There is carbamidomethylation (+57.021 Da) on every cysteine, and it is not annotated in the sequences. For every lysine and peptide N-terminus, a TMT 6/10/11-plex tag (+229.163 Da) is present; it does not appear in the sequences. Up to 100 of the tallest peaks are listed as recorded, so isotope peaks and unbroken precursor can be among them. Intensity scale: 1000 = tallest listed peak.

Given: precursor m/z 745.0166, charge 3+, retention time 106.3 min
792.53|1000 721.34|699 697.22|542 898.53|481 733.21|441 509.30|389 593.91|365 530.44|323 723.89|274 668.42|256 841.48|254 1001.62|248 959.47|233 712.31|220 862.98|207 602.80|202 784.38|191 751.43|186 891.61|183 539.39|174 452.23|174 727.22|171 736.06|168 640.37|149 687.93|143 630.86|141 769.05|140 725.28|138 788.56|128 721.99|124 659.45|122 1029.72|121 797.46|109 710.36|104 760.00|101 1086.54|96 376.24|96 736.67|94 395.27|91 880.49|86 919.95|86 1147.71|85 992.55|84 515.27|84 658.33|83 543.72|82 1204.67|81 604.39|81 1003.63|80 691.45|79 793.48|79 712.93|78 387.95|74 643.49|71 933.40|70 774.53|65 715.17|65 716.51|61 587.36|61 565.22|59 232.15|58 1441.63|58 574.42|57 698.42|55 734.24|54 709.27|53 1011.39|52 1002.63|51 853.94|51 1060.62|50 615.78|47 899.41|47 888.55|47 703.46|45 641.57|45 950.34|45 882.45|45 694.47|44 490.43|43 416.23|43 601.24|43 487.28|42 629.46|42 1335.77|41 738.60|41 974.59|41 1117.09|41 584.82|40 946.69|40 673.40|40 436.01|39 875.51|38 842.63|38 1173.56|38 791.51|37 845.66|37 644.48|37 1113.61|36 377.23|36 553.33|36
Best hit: FLNSTPGGGSGMGGSGMGGYGR, probability 0.99
Theoretical neutral mass: 2232.0255 Da; Error: +1.1 ppm; Backbone bonds with an ion: 18 of 21; Protein: Heterogeneous nuclear ribonucleoprotein H3 (HNRNPH3, P31942); Organism: Homo sapiens; Order taken from the database: F1-L2, P6-G7, G21-R22
Explained peaks:
232.15,y2
395.27,y3
452.23,y4
490.43,b2
509.30,y5
515.27,y11²⁺
543.72,y12²⁺
593.91,b11-H2O²⁺
602.80,b11²⁺
604.39,b3
615.78,y14²⁺
640.37,y6
659.45,b12-H2O²⁺
668.42,b12²⁺
687.93,b13-H2O²⁺
691.45,b4
697.22,y7 or b13²⁺
712.31,y17-H2O²⁺
721.34,y17²⁺
725.28,b14²⁺
760.00,b15-H2O²⁺
769.05,b15²⁺
774.53,b5-H2O
784.38,y8
788.56,b16-H2O²⁺
792.53,b5
793.48,b5 13C
797.46,b16²⁺
841.48,y9
842.63,y9 13C
853.94,b17-H2O²⁺
862.98,b17²⁺
880.49,y10-H2O
882.45,b18-H2O²⁺
891.61,b18²⁺
898.53,y10
899.41,y10 13C
919.95,b19²⁺ or y21-H2O²⁺
946.69,b7
992.55,b20-H2O²⁺
1001.62,b20²⁺
1003.63,b8
1060.62,b9
1086.54,y12
1147.71,b10
1173.56,y13
1204.67,b11
1335.77,b12
1441.63,y17

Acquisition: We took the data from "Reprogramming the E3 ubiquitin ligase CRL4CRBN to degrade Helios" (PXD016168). This sample is of Homo sapiens origin. Sample conditions: run type: fraction series; strain: Jurkat; material: cells; health: T-cell acute lymphoblastic leukemia cell line; time: 4 hours; tmt channels: vehicle (DMSO) x3, ALV1 1 µM, ALV2 1 µM; fraction: 13. Cleaved with trypsin. Instrument: Orbitrap Fusion Lumos; fragmentation: CID. MS2 resolution: low (0.5 m/z tolerance).